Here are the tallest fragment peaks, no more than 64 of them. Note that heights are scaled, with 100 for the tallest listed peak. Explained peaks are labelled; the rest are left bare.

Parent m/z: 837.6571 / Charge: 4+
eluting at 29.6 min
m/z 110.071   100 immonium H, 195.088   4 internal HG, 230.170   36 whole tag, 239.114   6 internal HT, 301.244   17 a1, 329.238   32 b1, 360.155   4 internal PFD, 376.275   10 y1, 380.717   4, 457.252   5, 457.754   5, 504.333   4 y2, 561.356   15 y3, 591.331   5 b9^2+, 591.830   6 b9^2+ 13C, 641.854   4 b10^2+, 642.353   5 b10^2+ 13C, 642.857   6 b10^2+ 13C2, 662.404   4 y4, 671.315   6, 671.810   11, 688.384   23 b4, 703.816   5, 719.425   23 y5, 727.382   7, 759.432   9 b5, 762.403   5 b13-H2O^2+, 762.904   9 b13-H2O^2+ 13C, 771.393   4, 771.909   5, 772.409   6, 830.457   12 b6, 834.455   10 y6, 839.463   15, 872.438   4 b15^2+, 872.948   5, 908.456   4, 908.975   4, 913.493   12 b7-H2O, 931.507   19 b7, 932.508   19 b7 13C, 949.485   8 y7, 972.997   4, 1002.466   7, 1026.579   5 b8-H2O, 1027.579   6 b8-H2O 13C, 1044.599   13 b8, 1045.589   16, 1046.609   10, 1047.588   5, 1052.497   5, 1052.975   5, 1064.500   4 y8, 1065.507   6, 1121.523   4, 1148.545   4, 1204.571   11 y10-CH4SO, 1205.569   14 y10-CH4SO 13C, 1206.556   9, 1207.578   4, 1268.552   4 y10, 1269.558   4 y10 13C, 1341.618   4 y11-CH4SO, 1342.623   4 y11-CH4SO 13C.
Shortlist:
  (tmt)-VPFDAATLHTSTAMAAQHGM(ox)DDDGTGQK(tmt) (85%)
  (tmt)-VPFDAATLHTSTAM(ox)AAQHGMDDDGTGQK(tmt) (15%)
Mods: a TMT 6/10/11-plex tag on the N-terminus, oxidation on M20 and a TMT 6/10/11-plex tag on K28; Formula: C135[13C]8H225N37[15N]2O49S2; Precursor error: +0.9 ppm; Bonds covered: 18 of 27; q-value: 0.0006; From protein: Gelsolin (GSN, P06396); Residues: 420-447; Neutral mass: 3346.599 Da

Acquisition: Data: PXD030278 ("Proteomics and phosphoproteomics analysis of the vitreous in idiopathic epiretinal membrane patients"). The biological source of the sample is Homo sapiens. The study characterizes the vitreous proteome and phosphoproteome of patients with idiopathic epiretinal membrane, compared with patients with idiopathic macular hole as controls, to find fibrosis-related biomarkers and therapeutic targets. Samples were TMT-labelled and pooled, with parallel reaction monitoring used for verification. Conditions of this sample: material: vitreous humor. Digestion enzyme: trypsin. MS/MS on Orbitrap Exploris 480, fragmentation by HCD.